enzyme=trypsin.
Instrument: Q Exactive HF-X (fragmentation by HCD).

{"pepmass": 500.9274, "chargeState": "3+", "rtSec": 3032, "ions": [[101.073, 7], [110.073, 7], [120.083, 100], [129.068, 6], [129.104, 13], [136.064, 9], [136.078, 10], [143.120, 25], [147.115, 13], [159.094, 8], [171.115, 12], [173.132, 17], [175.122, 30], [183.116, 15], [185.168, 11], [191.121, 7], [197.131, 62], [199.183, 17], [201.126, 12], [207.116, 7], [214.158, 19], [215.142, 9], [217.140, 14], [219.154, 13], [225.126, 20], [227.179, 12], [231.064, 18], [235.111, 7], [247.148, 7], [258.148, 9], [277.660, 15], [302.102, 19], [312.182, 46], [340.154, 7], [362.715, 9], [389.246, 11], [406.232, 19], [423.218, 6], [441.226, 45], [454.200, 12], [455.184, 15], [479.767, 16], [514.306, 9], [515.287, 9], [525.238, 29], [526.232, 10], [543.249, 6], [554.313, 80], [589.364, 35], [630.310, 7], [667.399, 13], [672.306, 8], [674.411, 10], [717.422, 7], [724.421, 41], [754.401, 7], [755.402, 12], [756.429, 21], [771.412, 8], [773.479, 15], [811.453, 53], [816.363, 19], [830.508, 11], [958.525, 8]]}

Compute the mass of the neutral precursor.
Take the m/z, subtract 1.00728, multiply what remains by 3, and you get 1499.760 Da.

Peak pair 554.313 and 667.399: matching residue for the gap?
For a gap of 113.086, the match is leucine or isoleucine (L/I), with residue mass 113.084.

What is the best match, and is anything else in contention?
QLDDAFSGIIEHR [99%]

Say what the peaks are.
m/z 175.122: y_1
m/z 312.182: y_2
m/z 441.226: y_3
m/z 554.313: y_4
m/z 277.660: y_4++
m/z 667.399: y_5
m/z 724.421: y_6
m/z 362.715: y_6++
m/z 811.453: y_7
m/z 406.232: y_7++
m/z 958.525: y_8
m/z 479.767: y_8++
m/z 515.287: y_9++
m/z 630.310: y_11++
m/z 543.249: b_5
m/z 423.218: y_3-H2O
m/z 225.126: b_2-NH3
m/z 340.154: b_3-NH3
m/z 454.200: b_4-H2O
m/z 455.184: b_4-NH3
m/z 525.238: b_5-H2O
m/z 672.306: b_6-H2O
m/z 816.363: b_8-H2O
m/z 101.073: a_1
m/z 214.158: a_2
m/z 143.120: int(GI-CO)
m/z 171.115: int(GI)
m/z 199.183: int(II-CO)
m/z 207.116: int(FS-CO)
m/z 227.179: int(II)
m/z 231.064: int(DD)
m/z 235.111: int(FS)
m/z 258.148: int(SGI)
m/z 302.102: int(DDA)
m/z 110.073: imm. H
m/z 120.083: imm. F

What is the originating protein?
5-amino-6-ribitylamino-2,4(1H, 3H)-pyrimidinedione 5'-phosphate phosphatase (Promiscuous) (ribZC, A0A1D2KYN2, Brochothrix thermosphacta), residues 166 to 178.